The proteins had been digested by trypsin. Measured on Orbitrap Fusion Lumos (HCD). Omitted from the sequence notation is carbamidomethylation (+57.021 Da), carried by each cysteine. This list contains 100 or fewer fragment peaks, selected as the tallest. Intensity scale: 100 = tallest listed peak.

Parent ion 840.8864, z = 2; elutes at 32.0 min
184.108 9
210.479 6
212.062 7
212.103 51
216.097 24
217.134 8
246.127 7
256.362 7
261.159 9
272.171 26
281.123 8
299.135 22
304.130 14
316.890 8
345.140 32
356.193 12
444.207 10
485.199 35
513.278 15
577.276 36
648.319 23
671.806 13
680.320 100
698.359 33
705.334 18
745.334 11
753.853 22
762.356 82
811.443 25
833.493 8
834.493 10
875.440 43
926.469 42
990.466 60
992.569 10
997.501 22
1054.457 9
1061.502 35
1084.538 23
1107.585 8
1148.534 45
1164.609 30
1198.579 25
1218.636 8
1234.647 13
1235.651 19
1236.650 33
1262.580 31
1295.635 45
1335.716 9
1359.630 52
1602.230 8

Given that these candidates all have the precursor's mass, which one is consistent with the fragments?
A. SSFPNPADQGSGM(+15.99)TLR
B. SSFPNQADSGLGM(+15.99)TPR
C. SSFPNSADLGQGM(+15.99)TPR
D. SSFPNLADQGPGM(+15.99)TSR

C. b and y ions that find a matching peak: 5 for A, 7 for B, 12 for C and 5 for D.

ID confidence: 0.99
Assignments: 184.108 [int(PN-CO)] | 212.103 [int(PN)] | 272.171 [y2] | 281.123 [int(PNS-H2O)] | 299.135 [int(PNS)] | 304.130 [b3-H2O] | 356.193 [y3-NH3] | 485.199 [int(PNSAD)] | 513.278 [y5-CH4SO] | 577.276 [y5] | 648.319 [y13-CH4SO^2] | 671.806 [y13-NH3^2] | 680.320 [y13^2] | 698.359 [y7-CH4SO] | 705.334 [y6] | 745.334 [y7-NH3] | 753.853 [y14^2] | 762.356 [y7] | 811.443 [y8-CH4SO] | 875.440 [y8] | 926.469 [y9-CH4SO] | 990.466 [y9] | 997.501 [y10-CH4SO] | 1061.502 [y10] | 1084.538 [y11-CH4SO] | 1148.534 [y11] | 1198.579 [y12-CH4SO] | 1262.580 [y12] | 1295.635 [y13-CH4SO] | 1359.630 [y13]